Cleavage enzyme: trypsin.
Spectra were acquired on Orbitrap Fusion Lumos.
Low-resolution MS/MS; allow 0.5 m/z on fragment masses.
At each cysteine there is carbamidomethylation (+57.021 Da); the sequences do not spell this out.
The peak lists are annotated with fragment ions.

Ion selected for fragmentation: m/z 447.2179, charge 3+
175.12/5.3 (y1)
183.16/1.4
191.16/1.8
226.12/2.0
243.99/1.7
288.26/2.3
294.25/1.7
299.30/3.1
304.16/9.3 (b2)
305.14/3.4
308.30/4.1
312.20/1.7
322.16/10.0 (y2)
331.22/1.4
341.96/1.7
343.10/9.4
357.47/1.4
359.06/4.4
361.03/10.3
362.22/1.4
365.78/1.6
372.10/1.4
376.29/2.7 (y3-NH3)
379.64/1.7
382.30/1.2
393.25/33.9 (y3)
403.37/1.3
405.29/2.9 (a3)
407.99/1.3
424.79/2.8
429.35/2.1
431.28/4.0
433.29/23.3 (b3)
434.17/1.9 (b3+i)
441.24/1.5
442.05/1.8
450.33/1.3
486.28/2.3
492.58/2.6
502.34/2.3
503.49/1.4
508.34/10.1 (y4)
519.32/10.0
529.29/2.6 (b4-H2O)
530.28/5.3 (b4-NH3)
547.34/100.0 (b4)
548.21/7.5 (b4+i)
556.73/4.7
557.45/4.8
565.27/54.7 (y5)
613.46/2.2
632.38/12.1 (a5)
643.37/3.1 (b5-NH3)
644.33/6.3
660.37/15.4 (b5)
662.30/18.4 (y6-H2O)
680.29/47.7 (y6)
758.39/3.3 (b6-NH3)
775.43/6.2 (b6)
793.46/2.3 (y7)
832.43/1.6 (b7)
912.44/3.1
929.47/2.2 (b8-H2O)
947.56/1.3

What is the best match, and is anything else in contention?
RFENLDGDAFR (almost certain)

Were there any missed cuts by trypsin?
The sequence shows 1: after R1.

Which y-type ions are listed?
y1, y2, y3, y4, y5, y6 and y7.

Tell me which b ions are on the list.
b2, b3, b4, b5, b6 and b7.

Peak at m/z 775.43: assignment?
m/z 775.43 corresponds to b6, i.e. the first 6 residues (RFENLD), charge 1+.